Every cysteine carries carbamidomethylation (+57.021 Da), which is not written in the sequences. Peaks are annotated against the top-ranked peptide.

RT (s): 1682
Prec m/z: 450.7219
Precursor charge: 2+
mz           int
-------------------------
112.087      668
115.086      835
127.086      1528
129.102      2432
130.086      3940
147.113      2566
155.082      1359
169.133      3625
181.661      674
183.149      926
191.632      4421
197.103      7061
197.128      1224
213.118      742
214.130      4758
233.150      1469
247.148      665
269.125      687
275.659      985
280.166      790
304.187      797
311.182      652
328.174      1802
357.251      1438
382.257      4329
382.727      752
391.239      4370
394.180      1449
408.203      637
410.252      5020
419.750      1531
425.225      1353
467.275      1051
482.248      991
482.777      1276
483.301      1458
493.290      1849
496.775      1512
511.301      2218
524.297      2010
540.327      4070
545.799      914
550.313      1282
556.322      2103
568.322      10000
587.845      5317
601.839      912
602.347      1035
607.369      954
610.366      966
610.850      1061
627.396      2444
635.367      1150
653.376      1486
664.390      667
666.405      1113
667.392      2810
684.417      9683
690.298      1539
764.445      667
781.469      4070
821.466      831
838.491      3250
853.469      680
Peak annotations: 690.298 -> y7, 394.180 -> y8²⁺, 183.149 -> a2, 112.087 -> R-NH3 immonium
Sequence: LPGGCGSPR
Reliability: probable
Mods: only the fixed ones; Chemical formula: C36H61N13O12S; Theoretical neutral mass: 899.4283 Da; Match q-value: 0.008; Protein match: SnoaL-like domain-containing protein (Rv3172c, O53322); Protein's organism: Mycobacterium tuberculosis; Precursor neutral mass: 899.429 Da
Likely also present: GRPVTGPGNRPLK/3 at m/z 450.27, with 147.113 -> y1, 214.130 -> b2, 311.182 -> b3, 357.251 -> y3, 410.252 -> b4, 511.301 -> b5, 568.322 -> b6, 627.396 -> y5, 684.417 -> y6, 781.469 -> y7, 838.491 -> y8

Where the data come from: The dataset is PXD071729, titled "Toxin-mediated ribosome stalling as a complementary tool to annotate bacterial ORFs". The sample comes from Mycobacterium tuberculosis H37Rv. The protease used was trypsin. The mass spectrometer used for acquisition was Orbitrap Eclipse.